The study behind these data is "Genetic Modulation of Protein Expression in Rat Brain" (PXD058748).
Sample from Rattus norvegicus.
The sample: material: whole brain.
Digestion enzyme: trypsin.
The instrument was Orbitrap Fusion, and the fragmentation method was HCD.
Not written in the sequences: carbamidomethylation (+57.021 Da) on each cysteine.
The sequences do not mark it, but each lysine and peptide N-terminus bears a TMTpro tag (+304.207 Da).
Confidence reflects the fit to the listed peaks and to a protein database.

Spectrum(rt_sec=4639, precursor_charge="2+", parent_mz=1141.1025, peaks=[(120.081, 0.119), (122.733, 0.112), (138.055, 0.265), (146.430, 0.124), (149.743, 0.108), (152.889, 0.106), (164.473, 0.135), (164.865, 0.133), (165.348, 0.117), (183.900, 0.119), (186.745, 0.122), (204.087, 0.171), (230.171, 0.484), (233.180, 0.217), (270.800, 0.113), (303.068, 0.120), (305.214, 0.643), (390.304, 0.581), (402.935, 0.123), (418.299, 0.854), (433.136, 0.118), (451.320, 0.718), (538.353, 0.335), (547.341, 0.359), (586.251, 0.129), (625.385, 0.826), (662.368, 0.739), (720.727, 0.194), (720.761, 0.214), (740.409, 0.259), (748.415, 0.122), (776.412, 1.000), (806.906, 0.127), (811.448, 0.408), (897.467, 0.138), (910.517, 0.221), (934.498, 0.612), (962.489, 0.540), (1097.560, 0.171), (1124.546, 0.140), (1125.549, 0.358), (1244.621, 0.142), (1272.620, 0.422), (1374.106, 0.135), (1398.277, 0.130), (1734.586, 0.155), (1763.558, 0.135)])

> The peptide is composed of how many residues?
Length: 14 residues.

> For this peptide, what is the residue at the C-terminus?
Lysine, i.e. K.

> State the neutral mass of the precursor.
First m/z − 1.00728, then × 2: 2280.190 Da.

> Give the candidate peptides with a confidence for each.
IEDNWYFVVADSSK
Posterior probability: 99%

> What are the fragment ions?
imm F at 120.081; intact tag at 305.214; a1 at 390.304; b1 at 418.299; y1 at 451.320; y2 at 538.353; b2 at 547.341; y3 at 625.385; b3 at 662.368; y4 at 740.409; a4 at 748.415; b4 at 776.412; y5 at 811.448; y6 at 910.517; a5 at 934.498; b5 at 962.489; a6 at 1097.560; b6 at 1125.549; a7 at 1244.621; b7 at 1272.620

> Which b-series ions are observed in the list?
b1, b2, b3, b4, b5, b6 and b7.

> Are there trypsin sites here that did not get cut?
The peptide contains none.

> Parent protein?
Leucine-rich glioma-inactivated protein 1 (Lgi1, Q8K4Y5), residues 340 to 353.

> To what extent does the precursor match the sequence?
The theoretical value, m/z 1141.1034, yields a relative error of -0.8 ppm.